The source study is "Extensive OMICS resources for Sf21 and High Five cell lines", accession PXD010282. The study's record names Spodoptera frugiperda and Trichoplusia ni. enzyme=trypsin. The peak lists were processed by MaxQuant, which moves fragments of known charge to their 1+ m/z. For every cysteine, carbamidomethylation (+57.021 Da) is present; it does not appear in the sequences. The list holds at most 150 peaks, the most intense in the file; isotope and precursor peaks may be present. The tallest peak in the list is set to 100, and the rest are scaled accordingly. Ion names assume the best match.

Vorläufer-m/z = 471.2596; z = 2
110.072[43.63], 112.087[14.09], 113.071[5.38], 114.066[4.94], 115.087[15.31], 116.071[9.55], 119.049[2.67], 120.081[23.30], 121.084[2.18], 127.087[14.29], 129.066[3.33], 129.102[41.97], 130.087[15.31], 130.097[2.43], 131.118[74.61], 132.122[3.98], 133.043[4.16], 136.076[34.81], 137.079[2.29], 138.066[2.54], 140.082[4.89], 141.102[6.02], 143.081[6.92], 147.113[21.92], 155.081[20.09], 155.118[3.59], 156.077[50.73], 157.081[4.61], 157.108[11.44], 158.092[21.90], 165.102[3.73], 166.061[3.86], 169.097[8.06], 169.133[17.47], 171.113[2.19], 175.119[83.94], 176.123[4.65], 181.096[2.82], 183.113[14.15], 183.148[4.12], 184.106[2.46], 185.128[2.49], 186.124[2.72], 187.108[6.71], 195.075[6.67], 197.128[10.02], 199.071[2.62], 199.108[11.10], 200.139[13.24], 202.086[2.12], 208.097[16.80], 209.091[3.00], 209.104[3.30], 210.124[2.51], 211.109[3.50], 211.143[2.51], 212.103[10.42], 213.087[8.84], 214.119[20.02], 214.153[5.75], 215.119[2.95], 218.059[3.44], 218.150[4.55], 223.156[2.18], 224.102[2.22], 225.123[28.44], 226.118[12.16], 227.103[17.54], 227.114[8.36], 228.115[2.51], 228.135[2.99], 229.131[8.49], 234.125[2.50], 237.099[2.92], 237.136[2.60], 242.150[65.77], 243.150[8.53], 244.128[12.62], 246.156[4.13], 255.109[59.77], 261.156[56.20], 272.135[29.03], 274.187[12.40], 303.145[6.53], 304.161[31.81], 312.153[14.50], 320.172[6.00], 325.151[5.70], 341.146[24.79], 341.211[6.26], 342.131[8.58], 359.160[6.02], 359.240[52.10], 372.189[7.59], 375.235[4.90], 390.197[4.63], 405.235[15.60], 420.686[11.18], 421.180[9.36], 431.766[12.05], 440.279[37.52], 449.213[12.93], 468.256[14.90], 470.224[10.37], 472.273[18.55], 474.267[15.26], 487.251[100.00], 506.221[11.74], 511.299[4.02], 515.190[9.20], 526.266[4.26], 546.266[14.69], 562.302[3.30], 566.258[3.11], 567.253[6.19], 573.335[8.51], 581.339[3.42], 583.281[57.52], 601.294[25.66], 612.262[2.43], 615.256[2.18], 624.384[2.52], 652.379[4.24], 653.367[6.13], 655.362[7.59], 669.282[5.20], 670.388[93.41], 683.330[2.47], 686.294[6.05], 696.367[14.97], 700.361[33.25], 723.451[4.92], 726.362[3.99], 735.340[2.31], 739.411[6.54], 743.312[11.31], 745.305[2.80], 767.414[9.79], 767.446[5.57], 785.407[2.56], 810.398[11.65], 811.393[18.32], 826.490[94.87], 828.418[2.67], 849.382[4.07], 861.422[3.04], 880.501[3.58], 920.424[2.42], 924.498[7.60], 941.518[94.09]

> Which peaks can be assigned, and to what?
m/z 175.119: y1
m/z 246.156: y2
m/z 359.240: y3
m/z 474.267: y4
m/z 573.335: y5
m/z 670.388: y6
m/z 826.490: y7
m/z 272.135: b2
m/z 468.256: b4
m/z 583.281: b5
m/z 696.367: b6
m/z 157.108: y1-H2O
m/z 158.092: y1-NH3
m/z 229.131: y2-NH3
m/z 652.379: y6-H2O
m/z 653.367: y6-NH3
m/z 405.235: y7-NH3++
m/z 255.109: b2-NH3
m/z 226.118: b4-NH3++
m/z 566.258: b5-NH3
m/z 941.518: precursor
m/z 312.153: int PVD
m/z 112.087: immonium R-NH3
m/z 176.123: y1 M+1

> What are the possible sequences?
DRPVDLAR, probability 0.99

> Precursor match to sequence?
Theory gives m/z 471.2618; the error is then -4.6 ppm.